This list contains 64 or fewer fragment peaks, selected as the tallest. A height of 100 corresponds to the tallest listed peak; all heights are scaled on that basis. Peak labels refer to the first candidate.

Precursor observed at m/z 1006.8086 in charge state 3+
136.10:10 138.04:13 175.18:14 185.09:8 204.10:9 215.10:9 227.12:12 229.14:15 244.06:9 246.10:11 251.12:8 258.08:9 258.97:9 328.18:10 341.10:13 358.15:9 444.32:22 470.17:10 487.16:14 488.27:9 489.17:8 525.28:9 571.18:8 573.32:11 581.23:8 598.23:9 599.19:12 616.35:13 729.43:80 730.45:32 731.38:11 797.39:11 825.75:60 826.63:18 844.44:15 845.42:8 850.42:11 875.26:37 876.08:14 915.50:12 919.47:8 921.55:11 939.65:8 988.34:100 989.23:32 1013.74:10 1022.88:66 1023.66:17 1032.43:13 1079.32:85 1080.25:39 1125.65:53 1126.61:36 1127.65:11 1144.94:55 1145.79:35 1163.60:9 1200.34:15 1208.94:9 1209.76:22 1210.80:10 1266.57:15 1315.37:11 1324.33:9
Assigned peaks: y(1) 175.18; y(4) 444.32; y(5) 573.32; y(7) 729.43; y(8) 844.44; y(9) 915.50; y(11) 1125.65; y(15)²⁺ 797.39; y(16)²⁺ 825.75; y(17)²⁺ 875.26; y(18)²⁺ 939.65; y(19)²⁺ 988.34; y(24)²⁺ 1315.37; y(2)-NH3 215.10; y(3)-NH3 328.18; y(20)-H3PO4²⁺ 1022.88; b(3)-H2O 258.08; b(5)-NH3 487.16; y(21)-H3PO4²⁺ or b(20)-H2O²⁺ 1079.32; y(7) 13C 730.45; y(8) 13C 845.42; y(11) 13C 1126.61
Top candidate: GSMNNEMLS(ph)PEVGPVRDPLADGVEVLGR
Probability: 99%
Other contenders: n/a
Mods: phosphorylation on S9 | Elemental formula: C123H205N36O46PS2 | Calculated mass: 3017.3988 Da | Backbone bonds with an ion: 13 of 27 | From protein: Membrane-associated phosphatidylinositol transfer protein 1 (Pitpnm1, O35954) | Residues the ladder does not order: G1-N4, N5-S9, P14-D17, P18-L19, G22-V23, V25-G27

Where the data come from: The origin of the sample is Mus musculus. Measurements were performed with Orbitrap Fusion Lumos as the instrument. MS2 resolution: low (0.5 m/z tolerance).